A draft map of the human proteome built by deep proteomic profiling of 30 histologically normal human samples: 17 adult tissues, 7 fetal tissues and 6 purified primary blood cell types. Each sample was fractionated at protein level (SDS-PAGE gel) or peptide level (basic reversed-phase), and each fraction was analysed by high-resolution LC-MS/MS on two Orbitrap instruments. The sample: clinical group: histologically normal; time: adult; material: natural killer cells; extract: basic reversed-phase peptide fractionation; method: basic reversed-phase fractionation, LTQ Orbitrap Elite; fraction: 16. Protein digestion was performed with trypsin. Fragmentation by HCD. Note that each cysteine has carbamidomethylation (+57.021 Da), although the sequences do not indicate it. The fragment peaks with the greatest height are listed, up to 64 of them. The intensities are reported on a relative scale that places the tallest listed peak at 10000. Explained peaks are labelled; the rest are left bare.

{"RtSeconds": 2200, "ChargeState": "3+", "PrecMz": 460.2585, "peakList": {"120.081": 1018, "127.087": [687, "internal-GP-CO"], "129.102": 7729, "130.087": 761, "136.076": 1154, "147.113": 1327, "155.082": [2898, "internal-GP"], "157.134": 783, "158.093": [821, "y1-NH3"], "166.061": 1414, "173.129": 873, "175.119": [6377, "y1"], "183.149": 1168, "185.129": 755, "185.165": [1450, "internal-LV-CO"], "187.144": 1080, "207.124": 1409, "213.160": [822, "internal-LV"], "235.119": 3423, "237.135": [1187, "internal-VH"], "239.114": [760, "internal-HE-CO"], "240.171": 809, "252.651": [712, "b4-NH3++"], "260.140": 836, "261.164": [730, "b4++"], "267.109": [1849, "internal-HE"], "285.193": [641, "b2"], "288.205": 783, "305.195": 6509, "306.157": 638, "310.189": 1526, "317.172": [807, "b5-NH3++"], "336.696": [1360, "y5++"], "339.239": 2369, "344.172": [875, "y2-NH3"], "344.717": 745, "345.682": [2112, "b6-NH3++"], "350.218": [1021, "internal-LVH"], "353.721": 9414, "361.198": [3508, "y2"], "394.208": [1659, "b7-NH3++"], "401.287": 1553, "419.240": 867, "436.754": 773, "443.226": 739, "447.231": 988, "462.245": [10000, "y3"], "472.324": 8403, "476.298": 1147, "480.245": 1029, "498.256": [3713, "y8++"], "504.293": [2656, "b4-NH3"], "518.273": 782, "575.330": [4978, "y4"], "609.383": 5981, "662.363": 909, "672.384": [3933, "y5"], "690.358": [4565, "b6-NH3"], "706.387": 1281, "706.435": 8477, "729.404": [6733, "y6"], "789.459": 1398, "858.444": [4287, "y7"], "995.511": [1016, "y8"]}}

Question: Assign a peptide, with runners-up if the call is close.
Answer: (carb)-KLVHEGPLTWR (prob. 99%)

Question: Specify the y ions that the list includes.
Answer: y1, y2, y3, y4, y5, y6, y7 and y8.

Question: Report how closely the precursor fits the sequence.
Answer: The computed m/z is 460.2578; the error is therefore +1.4 ppm.